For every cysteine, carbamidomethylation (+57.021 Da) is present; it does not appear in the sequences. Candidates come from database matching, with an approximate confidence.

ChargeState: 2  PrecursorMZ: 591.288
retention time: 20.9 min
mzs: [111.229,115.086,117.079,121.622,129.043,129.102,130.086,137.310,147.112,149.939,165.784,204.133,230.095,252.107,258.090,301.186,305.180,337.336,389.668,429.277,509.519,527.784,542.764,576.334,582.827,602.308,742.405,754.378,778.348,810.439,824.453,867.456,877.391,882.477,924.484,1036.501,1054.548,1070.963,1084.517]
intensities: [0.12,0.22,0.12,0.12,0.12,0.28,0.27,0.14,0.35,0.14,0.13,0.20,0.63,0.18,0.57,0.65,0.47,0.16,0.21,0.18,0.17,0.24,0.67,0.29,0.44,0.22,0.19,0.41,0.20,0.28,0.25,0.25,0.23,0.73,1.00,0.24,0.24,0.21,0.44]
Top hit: PCGGPHTAVGTK
Reliability: 0.99
Modifications: only the fixed ones; Theoretical neutral mass: 1180.5659 Da; Explained intensity: 50%; Bond coverage: 8 of 11; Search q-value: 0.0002
Labelled peaks: 129.102 [y1-H2O] | 130.086 [y1-NH3] | 147.112 [y1] | 230.095 [a2] | 258.090 [b2] | 305.180 [y3] | 389.668 [b8++] | 542.764 [y11++] | 576.334 [y6] | 810.439 [y8] | 867.456 [y9] | 877.391 [b9] | 924.484 [y10] | 1084.517 [y11]

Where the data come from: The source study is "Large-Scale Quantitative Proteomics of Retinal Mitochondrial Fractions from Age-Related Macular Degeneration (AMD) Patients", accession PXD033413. Derived from Homo sapiens. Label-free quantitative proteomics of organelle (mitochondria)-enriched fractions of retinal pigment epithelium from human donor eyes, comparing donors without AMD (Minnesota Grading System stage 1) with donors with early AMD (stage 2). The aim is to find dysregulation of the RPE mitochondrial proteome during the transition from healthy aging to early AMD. Recorded for this sample: material: retinal pigment epithelium, organelle-enriched fraction; clinical group: early AMD (Minnesota Grading System stage 2). enzyme=trypsin. Spectra from Orbitrap Fusion Lumos.